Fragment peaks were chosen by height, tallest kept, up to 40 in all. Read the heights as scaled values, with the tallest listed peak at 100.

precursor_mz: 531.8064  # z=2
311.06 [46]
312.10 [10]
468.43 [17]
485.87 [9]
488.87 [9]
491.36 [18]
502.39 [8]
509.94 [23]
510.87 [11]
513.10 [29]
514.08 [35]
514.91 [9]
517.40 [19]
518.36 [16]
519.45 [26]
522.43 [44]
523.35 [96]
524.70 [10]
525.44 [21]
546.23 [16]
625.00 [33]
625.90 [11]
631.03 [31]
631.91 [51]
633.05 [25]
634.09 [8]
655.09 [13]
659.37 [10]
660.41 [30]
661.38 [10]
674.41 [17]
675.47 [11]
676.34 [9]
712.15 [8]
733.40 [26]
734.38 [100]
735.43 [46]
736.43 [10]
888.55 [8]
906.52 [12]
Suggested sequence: RLFELTQR
How sure: 98%
Monoisotopic mass: 1061.5982 Da | Error: +0.1 ppm | Explained intensity: 11% | Observed mass: 1061.598 Da | Stretches of unproven order: L2-E4, T6-R8
Labelled peaks:
mz,ion
517.40,y4
522.43,prec-H2O++
546.23,b4
659.37,b5
906.52,y7

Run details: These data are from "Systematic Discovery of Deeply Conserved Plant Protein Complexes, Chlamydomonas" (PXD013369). The biological source of the sample is Chlamydomonas reinhardtii. Protease for the digest: trypsin. MS2 resolution: low (0.5 m/z tolerance).